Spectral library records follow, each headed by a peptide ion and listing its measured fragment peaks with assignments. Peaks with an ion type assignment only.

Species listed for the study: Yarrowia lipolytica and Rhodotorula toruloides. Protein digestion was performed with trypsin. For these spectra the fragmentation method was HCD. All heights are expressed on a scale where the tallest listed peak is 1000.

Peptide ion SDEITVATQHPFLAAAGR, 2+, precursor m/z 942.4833
175.1178 = 180 = y1
203.0651 = 96 = b2
232.1392 = 53 = y2
303.1768 = 76 = y3
332.1079 = 325 = b3
374.2141 = 109 = y4
445.1909 = 99 = b4
445.2516 = 92 = y5
528.2293 = 179 = b5-H2O
546.2396 = 154 = b5
620.3339 = 168 = y12++
627.2974 = 224 = b6-H2O
645.3088 = 99 = b6
669.8669 = 161 = y13++
698.3383 = 88 = b7-H2O
716.3461 = 80 = b7
720.3911 = 265 = y14++
776.9338 = 138 = y15++
799.3810 = 86 = b8-H2O
802.4560 = 1000 = y8
817.3947 = 54 = b8
832.4503 = 53 = y16-H2O++
841.4526 = 186 = y16++
933.4781 = 288 = prec-H2O++
939.5140 = 619 = y9
1054.5197 = 65 = a10
1067.5719 = 343 = y10
1082.5095 = 264 = b10
1168.6198 = 623 = y11
1239.6587 = 996 = y12
1338.7269 = 294 = y13
1439.7642 = 382 = y14
Confidence: 99%

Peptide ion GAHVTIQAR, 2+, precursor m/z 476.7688
110.0704 = 437 = immonium H
175.1180 = 95 = y1
209.1385 = 119 = int HV-CO
237.1331 = 111 = int HV
238.1303 = 45 = a3
248.1130 = 214 = b3-H2O
266.1236 = 611 = b3
337.1967 = 61 = a4
365.1925 = 148 = b4
374.2145 = 47 = y3
403.7349 = 82 = y7-H2O++
412.7399 = 820 = y7++
448.2563 = 46 = y8++
466.2370 = 76 = b5
467.7636 = 128 = prec-H2O++
487.2972 = 128 = y4
588.3459 = 1000 = y5
687.4139 = 762 = y6
Confidence: 99%

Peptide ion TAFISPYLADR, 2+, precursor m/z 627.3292
120.0805 = 363 = immonium F
136.0754 = 17 = immonium Y
145.0970 = 199 = a2
173.0920 = 242 = b2
175.1188 = 91 = y1
201.1236 = 20 = int IS
219.1127 = 19 = int AF
233.1650 = 187 = int FI-CO
261.1254 = 19 = int PY
261.1599 = 75 = int FI
320.1609 = 390 = b3
332.1977 = 16 = int AFI
348.1924 = 64 = int FIS
361.1833 = 31 = y3
367.6966 = 67 = y6++
405.2504 = 41 = a4
411.2117 = 76 = y7++
433.2459 = 45 = b4
474.2715 = 39 = y4
520.2789 = 22 = b5
532.2837 = 17 = y9-H2O++
541.2859 = 15 = y9++
637.3295 = 49 = y5
717.3574 = 15 = y6-NH3
734.3845 = 641 = y6
803.4073 = 29 = y7-H2O
821.4161 = 1000 = y7
934.4996 = 401 = y8
1081.5665 = 249 = y9
Confidence: 99%

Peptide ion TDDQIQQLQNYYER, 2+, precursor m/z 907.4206
175.1179 = 93 = y1
217.0805 = 110 = b2
244.0915 = 153 = int DQ
304.1596 = 86 = y2
332.1081 = 152 = b3
442.1562 = 59 = b4-H2O
460.1678 = 360 = b4
467.2245 = 176 = y3
545.2549 = 104 = a5
556.2255 = 64 = b5-NH3
573.2523 = 188 = b5
630.2886 = 163 = y4
701.3091 = 64 = b6
744.3323 = 265 = y5
811.3569 = 54 = b7-H2O
812.3412 = 60 = b7-NH3
829.3688 = 65 = b7
855.3594 = 53 = y6-NH3
872.3865 = 487 = y6
942.4551 = 52 = b8
985.4714 = 477 = y7
1096.5007 = 91 = y8-NH3
1113.5297 = 597 = y8
1224.5603 = 197 = y9-NH3
1241.5879 = 1000 = y9
1354.6725 = 285 = y10
Confidence: 99%

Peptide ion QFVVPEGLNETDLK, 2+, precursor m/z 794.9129
120.0802 = 11 = immonium F
147.1120 = 11 = y1
227.1023 = 13 = int PE
247.1434 = 13 = int FV
248.1386 = 104 = a2
258.1230 = 53 = b2-H2O
259.1067 = 14 = b2-NH3
260.1963 = 28 = y2
276.1336 = 167 = b2
347.2069 = 12 = a3
357.1914 = 86 = b3-H2O
358.1756 = 121 = b3-NH3
375.2020 = 276 = b3
446.2758 = 18 = a4
456.2598 = 93 = b4-H2O
457.2455 = 19 = b4-NH3
474.2706 = 58 = b4
476.2718 = 16 = y4
558.2820 = 147 = y10++
605.3133 = 13 = y5
607.8173 = 25 = y11++
640.2932 = 17 = int PEGLNE
719.3546 = 24 = y6
785.9069 = 209 = prec-H2O++
889.4592 = 74 = y8
1018.5001 = 33 = y9
1097.5428 = 34 = y10-H2O
1098.5278 = 19 = y10-NH3
1115.5527 = 1000 = y10
1311.6169 = 25 = b12-H2O
1313.6887 = 131 = y12
Confidence: 99%